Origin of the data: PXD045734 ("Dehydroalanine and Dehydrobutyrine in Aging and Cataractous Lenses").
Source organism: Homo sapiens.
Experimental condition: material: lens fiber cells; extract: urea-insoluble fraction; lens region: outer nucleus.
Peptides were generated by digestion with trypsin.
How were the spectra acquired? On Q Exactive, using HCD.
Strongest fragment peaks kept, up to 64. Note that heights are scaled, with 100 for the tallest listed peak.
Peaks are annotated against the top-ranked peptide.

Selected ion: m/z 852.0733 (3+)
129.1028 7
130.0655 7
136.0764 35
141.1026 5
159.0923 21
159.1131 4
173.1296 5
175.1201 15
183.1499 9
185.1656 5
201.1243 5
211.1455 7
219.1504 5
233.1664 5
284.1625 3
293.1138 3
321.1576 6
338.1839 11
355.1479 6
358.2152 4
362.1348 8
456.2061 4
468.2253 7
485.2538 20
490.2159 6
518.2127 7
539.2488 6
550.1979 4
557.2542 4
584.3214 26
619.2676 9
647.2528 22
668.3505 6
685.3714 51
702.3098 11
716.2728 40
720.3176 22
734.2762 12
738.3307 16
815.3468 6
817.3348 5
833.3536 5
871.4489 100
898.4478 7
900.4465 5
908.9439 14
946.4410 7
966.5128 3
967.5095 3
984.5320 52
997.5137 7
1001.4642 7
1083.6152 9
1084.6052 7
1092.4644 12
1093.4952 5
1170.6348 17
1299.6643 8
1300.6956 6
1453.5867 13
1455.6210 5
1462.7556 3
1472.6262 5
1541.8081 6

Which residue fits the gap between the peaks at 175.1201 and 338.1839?
A difference of 163.0638 is observed; it matches tyrosine (Y), residue mass 163.0633.

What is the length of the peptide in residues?
21 residues long.

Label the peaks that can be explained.
y1+ +R 175.1201, y2+ +Y 338.1839, y3+ +F 485.2538, y4+ +V 584.3214, y5+ +T 685.3714, y6+ +W 871.4489, y7+ +L 984.5320, y8+ +V 1083.6152, y9+ +S 1170.6348, y10+ +Q[Deamidated] 1299.6643, y11+ +Y 1462.7556, y14++ +PPC[Carbamidomethyl] 908.9439, b7+ 738.3307, b10+ +PPC[Carbamidomethyl] 1092.4644, y2-NH3+ 321.1576, y3-NH3+ 468.2253, y5-NH3+ 668.3505, y7-H2O+ 966.5128, y7-NH3+ 967.5095, y16-NH3++ 1001.4642, b6-H2O+ 619.2676, b7-H2O+ 720.3176, b13-H2O+ 1453.5867, internal-SL-CO 173.1296, internal-SL 201.1243, internal-YQ[Deamidated] 293.1138, internal-PPC[Carbamidomethyl] 355.1479, internal-PPC[Carbamidomethyl]Y 518.2127, internal-PC[Carbamidomethyl]YQ[Deamidated] 550.1979, internal-PPC[Carbamidomethyl]YQ[Deamidated] 647.2528, imm. Y 136.0764, imm. W 159.0923

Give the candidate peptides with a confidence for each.
YN[Deamidated]GSLTTPPC[Carbamidomethyl]YQ[Deamidated]SVLWTVFYR
Reliability: 0.95

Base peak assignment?
Ion: y6+. m/z: 871.4489. Corresponds to the last 6 residues (WTVFYR), charge 1+.

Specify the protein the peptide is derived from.
Carbonic anhydrase 14 (CA14, Q9ULX7), residues 212 to 232.

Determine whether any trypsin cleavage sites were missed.
No missed cleavages.

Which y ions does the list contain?
y1, y2, y3, y4, y5, y6, y7, y8, y9, y10, y11 and y14.